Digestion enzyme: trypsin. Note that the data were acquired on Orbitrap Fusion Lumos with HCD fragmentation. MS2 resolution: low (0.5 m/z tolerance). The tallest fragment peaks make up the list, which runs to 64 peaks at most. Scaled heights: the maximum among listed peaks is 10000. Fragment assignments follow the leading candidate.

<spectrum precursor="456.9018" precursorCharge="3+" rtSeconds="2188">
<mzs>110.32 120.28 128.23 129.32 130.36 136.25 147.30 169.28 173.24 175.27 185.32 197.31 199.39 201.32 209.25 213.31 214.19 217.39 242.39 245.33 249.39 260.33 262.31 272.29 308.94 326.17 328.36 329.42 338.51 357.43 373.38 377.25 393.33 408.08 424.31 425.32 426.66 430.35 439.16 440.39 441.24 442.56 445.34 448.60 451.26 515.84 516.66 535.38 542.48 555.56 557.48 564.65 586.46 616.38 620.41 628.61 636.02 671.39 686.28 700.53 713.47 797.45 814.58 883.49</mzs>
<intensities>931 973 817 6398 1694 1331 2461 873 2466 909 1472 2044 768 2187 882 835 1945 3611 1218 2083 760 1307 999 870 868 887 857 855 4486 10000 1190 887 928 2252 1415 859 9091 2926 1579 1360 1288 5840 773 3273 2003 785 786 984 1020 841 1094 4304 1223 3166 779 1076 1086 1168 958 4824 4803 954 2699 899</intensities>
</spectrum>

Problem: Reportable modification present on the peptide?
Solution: No reportable modification.

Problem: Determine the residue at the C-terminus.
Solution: R = arginine.

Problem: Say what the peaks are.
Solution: y1 at 175.27; y5 at 671.39; y7 at 883.49; y7 2+ at 442.56; y8 2+ at 515.84; y9 2+ at 564.65; a2 at 214.19

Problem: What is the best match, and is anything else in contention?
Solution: KLPFPDETHER
Confidence: 0.90
Other possibilities: QLMGLLGDDGPPR 0.05
Another sequence also explains some of the peaks.

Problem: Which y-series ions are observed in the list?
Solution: y1, y5, y7, y8 and y9.

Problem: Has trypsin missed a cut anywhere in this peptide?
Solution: The count is 1, after K1.